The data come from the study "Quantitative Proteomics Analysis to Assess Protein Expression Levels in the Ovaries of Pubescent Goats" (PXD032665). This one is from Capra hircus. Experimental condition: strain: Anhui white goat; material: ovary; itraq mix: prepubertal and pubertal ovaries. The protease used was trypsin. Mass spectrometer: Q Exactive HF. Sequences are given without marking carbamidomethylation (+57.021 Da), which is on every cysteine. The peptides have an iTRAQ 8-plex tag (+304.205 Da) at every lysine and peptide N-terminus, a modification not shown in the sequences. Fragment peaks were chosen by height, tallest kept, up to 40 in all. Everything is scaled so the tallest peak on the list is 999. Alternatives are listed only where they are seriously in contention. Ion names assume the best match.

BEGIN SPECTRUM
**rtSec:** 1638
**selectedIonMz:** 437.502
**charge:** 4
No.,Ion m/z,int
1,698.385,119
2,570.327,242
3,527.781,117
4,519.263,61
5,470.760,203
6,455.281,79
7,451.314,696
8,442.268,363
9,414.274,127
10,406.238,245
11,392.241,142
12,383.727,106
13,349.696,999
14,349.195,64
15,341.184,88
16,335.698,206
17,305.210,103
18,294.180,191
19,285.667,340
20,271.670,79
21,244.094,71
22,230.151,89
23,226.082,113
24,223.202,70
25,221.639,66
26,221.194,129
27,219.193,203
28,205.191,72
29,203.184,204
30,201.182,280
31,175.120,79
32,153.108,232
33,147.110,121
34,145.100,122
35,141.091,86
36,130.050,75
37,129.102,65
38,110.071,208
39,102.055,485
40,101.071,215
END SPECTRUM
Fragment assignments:
  451.314 y1 +K
  442.268 b1 +H
  221.639 b1 2+
  570.327 b2 +Q
  285.667 b2 2+
  698.385 b3 +Q
  349.696 b3 2+
  406.238 b4 2+ +L
  470.760 b5 2+ +E
  527.781 b6 2+ +N
  341.184 b3-NH3 2+
  519.263 b6-NH3 2+
  414.274 a1
  226.082 internal-EN-H2O
  244.094 internal-EN
  101.071 immonium Q
  102.055 immonium E
  110.071 immonium H
  305.210 tag ion
Peptide: HQQLENELK
How sure: 0.99
PTMs: only the fixed ones
Chemical formula: C62[13C]14H127N21[15N]2O23
Theoretical neutral mass: 1745.9886 Da
Explained intensity: 64%
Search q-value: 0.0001
Observed mass: 1745.979 Da
Order not shown by the fragments: E7-L8